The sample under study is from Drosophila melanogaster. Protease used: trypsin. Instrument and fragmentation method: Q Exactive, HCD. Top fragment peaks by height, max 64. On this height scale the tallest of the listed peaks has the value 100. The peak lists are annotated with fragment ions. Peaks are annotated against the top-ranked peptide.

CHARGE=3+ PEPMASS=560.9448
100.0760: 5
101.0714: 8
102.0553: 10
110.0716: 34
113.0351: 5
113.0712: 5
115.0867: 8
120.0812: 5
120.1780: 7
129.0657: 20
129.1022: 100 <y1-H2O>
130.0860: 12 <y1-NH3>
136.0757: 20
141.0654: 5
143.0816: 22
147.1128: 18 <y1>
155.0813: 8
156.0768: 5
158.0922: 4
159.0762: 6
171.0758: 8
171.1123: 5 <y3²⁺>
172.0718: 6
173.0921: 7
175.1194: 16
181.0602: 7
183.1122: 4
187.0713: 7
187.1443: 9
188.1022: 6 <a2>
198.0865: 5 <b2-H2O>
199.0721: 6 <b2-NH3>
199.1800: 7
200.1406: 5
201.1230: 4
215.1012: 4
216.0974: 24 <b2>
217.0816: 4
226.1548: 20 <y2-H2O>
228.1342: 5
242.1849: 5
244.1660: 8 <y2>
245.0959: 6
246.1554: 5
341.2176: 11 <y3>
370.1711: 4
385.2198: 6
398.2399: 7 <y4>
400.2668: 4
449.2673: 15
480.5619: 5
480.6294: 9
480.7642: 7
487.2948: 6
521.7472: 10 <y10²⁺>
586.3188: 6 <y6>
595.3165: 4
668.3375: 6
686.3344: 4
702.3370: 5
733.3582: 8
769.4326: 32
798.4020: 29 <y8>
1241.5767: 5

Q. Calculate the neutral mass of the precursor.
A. The value is 1679.813 Da, the product of (m/z − 1.00728) and 3.

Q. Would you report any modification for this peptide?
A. Yes. Modification entry: oxidation on M8.

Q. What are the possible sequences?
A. {"TNPKPTPM(ox)PDTSGPPK": "very high"}

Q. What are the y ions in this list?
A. y1, y2, y3, y4, y6, y8 and y10.

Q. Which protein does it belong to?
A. RNA polymerase II-associated protein 3 (spag, Q86PC1), residues 292 to 307.